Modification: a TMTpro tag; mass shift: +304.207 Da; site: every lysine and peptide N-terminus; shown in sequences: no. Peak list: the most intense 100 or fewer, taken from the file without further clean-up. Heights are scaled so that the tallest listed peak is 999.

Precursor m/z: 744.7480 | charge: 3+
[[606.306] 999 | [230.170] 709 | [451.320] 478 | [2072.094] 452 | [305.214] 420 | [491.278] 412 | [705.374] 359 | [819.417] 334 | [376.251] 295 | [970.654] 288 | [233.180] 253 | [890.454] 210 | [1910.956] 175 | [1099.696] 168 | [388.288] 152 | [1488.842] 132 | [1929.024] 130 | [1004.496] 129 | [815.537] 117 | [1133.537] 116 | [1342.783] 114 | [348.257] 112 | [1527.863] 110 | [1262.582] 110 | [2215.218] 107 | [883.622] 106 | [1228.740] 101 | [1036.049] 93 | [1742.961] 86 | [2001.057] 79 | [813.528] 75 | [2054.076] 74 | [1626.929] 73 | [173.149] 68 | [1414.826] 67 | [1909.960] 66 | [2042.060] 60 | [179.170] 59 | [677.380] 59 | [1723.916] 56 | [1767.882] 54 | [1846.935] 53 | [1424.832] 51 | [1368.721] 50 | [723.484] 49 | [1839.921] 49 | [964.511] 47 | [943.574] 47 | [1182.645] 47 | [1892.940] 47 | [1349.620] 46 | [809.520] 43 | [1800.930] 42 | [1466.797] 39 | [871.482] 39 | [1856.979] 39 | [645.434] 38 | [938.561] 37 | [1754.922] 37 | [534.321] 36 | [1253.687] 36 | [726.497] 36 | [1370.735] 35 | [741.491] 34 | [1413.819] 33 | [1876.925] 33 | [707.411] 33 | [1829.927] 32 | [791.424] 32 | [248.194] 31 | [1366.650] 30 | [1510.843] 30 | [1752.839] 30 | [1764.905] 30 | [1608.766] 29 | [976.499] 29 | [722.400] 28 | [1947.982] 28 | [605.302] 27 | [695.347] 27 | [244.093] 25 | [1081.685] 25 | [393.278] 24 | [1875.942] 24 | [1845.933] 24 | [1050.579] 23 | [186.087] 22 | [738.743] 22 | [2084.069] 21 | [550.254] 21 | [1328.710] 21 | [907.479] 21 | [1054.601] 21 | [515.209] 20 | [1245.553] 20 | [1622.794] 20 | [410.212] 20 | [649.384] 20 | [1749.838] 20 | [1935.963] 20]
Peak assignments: 451.320 (y1 +K) | 883.622 (y2 +K) | 970.654 (y3 +S) | 1099.696 (y4 +E) | 1228.740 (y5 +E) | 1342.783 (y6 +N) | 1413.819 (y7 +A) | 707.411 (y7^2) | 1527.863 (y8 +N) | 1626.929 (y9 +V) | 871.482 (y10^2 +D) | 1856.979 (y11 +D) | 376.251 (b1 +A) | 491.278 (b2 +D) | 606.306 (b3 +D) | 705.374 (b4 +V) | 819.417 (b5 +N) | 890.454 (b6 +A) | 1004.496 (b7 +N) | 1133.537 (b8 +E) | 1262.582 (b9 +E) | 1349.620 (b10 +S) | 1081.685 (y4-H2O) | 1510.843 (y8-NH3) | 1245.553 (b9-NH3) | 348.257 (a1) | 677.380 (a4) | 791.424 (a5) | 976.499 (a7) | 738.743 (prec-H2O^3) | 186.087 (int NA) | 244.093 (int NE) | 649.384 (int ESK) | 305.214 (tag ion)
Peptide call: ADDVNANEESKK
Confidence: very strong
Modified residues: only the fixed ones; Calculated monoisotopic mass: 2231.2215 Da; Precursor error: +0.3 ppm; Cleavages seen: 11 of 11; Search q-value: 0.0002; From protein: Lymphatic vessel endothelial hyaluronic acid receptor 1 (Lyve1, Q8BHC0); Position in protein: 284-295; Residues the ladder does not order: none

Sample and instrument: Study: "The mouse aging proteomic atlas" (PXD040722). The sample material stems from Mus musculus. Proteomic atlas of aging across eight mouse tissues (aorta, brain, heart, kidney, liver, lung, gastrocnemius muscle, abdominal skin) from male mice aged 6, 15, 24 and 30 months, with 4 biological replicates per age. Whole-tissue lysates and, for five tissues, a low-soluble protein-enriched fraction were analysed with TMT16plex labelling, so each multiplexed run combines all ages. Sample conditions: strain: C57BL/6J; genotype: wild type; mixed in run: ages 6, 15, 24 and 30 months. Proteins were subjected to digestion with trypsin. Instrument for these spectra: Orbitrap Fusion Lumos.